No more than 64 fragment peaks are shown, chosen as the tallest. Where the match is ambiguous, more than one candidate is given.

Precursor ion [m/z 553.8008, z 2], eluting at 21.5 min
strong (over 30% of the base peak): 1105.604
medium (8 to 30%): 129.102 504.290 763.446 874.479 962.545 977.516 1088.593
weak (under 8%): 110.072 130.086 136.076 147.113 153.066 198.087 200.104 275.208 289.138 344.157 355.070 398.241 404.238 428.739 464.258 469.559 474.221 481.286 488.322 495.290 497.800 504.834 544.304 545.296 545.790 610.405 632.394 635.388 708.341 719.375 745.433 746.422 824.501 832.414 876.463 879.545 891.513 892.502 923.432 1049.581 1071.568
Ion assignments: 147.113 y1+, 275.208 y2+, 488.322 y4+, 635.388 y5+, 763.446 y6+, 891.513 y7+, 962.545 y8+, 1049.581 y9+, 344.157 b4+, 129.102 y1-H2O+, 130.086 y1-NH3+, 746.422 y6-NH3+, 874.479 y7-NH3+, 198.087 b3-H2O+, 545.296 precursor-NH3++
Proposed sequence: GSAQQFNVKK (confidence 99%)
Mods: none
Elemental formula: C48H79N15O15
Error: -0.9 ppm
Protein match: Synaptotagmin-13 (SYT13, Q7L8C5)
Residues: 57-66
Organism: Homo sapiens
Neutral mass: 1105.587 Da
Residues whose order the peaks leave open: N7-V8
Probable second peptide in the scan: KTEDKVRVM, charge 2, m/z 553.31; its peaks: 474.221 b4+, 632.394 y5+, 876.463 y7+, 977.516 y8+

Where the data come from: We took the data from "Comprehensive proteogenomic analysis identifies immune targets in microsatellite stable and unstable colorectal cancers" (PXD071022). The biological material was derived from Homo sapiens. Experimental condition: material: primary tumor tissue (colon); clinical group: colorectal adenocarcinoma; extract: HLA class I peptides (W6/32 immunoprecipitation). Digestion enzyme: none used. These spectra were measured on Orbitrap Ascend.